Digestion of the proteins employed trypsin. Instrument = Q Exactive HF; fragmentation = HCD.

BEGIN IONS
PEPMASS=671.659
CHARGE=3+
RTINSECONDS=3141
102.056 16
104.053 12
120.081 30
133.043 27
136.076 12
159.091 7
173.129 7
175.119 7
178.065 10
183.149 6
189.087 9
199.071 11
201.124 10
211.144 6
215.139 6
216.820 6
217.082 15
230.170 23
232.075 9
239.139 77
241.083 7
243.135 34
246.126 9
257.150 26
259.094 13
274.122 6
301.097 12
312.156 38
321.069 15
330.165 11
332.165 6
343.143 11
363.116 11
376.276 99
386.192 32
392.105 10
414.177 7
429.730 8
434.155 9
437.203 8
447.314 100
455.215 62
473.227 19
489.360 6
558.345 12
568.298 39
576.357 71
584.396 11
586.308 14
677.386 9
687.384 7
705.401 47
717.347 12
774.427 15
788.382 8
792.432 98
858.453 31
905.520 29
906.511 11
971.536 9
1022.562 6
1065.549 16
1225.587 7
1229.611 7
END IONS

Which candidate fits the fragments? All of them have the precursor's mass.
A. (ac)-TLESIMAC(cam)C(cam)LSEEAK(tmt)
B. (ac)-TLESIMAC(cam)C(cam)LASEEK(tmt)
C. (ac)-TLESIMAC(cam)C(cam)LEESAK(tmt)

Answer: A
The number of matched b and y ions is 14 for A, 11 for B and 12 for C.

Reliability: firm, 99%
Labelled peaks: E immonium (102.06); M immonium (104.05); C(cam) immonium (133.04); int. SI-CO (173.13); int. ES-CO (189.09); int. ES-H2O (199.07); int. SI (201.12); int. LE-CO (215.14); int. ES (217.08); intact tag (230.17); int. AC(cam) (232.08); b(2)-H2O (239.14); int. EE-H2O (241.08); int. LE (243.14); int. C(cam)L-CO (246.13); b(2) (257.15); int. EE (259.09); int. C(cam)L (274.12); int. LES-H2O (312.16); int. C(cam)C(cam) (321.07); int. LES (330.17); int. SIM (332.17); int. MAC(cam) (363.12); y(1) (376.28); b(3) (386.19); int. AC(cam)C(cam) (392.11); int. C(cam)C(cam)L (434.16); y(2) (447.31); b(4)-H2O (455.22); b(4) (473.23); y(3)-H2O (558.35); b(5)-H2O (568.30); y(3) (576.36); b(5) (586.31); y(4)-H2O (687.38); y(4) (705.40); b(6) (717.35); y(5)-H2O (774.43); b(7) (788.38); y(5) (792.43); y(6) (905.52); y(7) (1065.55); y(8) (1225.59)